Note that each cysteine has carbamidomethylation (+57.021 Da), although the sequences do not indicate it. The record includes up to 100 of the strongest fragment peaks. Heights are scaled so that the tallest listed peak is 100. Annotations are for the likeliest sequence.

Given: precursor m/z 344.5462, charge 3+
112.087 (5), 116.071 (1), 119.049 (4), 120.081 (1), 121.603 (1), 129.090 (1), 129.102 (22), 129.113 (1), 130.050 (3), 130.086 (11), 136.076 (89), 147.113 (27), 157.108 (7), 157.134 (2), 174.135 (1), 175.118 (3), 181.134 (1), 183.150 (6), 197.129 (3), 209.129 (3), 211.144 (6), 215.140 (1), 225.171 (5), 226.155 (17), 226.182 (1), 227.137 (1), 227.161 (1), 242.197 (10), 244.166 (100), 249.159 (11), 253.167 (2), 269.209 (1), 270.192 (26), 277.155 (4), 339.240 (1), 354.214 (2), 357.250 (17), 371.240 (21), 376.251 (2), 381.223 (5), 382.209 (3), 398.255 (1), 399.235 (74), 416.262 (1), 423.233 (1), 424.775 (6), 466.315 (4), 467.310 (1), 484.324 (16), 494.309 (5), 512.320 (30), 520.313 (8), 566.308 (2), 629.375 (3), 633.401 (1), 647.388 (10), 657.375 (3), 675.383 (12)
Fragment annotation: 112.087 imm(R-17) | 129.102 y1-18 | 129.113 imm(R) | 130.086 y1-17 | 136.076 imm(Y) | 147.113 y1 | 183.150 internal IP-28 | 211.144 internal IP | 226.155 y2-18 | 227.137 y2-17 | 244.166 y2 | 249.159 internal YI-28 | 277.155 internal YI | 339.240 y3-18 | 357.250 y3 | 381.223 internal LER-18 | 399.235 internal LER | 484.324 a4 | 494.309 b4-18 | 512.320 b4 | 520.313 y4 | 647.388 a5 | 657.375 b5-18 | 675.383 b5
Best hit: LLERYIPK
ID confidence: high, 90%
Other possibilities: LLREYIPK [very low, 10%]
The order of two neighbouring residues is in doubt.
Theoretical neutral mass: 1030.6175 Da | Mass error: -0.7 ppm | Share of listed intensity explained: 79% | Cleavages seen: 4 of 7 | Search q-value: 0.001 | Species: Homo sapiens | Observed mass: 1030.617 Da | Order taken from the database: L1-R4

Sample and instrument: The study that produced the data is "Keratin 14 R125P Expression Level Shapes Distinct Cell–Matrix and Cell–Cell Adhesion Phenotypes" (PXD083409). Sampled organism(s): Homo sapiens. Digestion enzyme: trypsin. Run on Q Exactive HF.